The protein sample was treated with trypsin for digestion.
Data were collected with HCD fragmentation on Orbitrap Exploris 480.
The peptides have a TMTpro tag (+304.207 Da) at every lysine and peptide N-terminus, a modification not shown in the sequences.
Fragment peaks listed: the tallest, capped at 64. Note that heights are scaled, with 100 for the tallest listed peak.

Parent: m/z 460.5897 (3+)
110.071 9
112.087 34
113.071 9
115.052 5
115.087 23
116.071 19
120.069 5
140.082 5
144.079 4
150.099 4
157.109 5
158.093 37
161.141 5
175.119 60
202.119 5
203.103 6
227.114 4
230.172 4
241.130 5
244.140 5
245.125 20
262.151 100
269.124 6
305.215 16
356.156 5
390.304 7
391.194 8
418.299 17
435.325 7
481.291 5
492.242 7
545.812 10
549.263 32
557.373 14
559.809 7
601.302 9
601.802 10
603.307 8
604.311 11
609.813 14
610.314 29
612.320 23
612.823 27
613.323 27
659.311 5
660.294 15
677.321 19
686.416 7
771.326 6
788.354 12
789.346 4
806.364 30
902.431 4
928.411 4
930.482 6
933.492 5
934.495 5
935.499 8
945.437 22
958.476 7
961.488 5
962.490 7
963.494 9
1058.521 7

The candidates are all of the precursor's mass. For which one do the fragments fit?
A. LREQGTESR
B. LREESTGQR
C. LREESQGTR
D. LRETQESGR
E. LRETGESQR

Final answer: A, LREQGTESR. Matches (b and y ions) = 9 for A, 4 for B, 4 for C, 4 for D and 4 for E.

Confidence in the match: 0.99
Peak assignments:
* 262.151 = y2
* 175.119 = y1
* 158.093 = y1-NH3
* 112.087 = immonium R-NH3
* 549.263 = y5
* 806.364 = y7
* 945.437 = y8-NH3
* 245.125 = y2-NH3
* 677.321 = y6
* 418.299 = b1
* 305.215 = cleaved tag
* 660.294 = y6-NH3
* 557.373 = b2-NH3
* 788.354 = y7-H2O
* 391.194 = y3
* 390.304 = a1
* 559.809 = b7++
* 686.416 = b3-NH3
* 492.242 = y4
* 244.140 = y2-H2O
* 659.311 = y6-H2O
* 157.109 = y1-H2O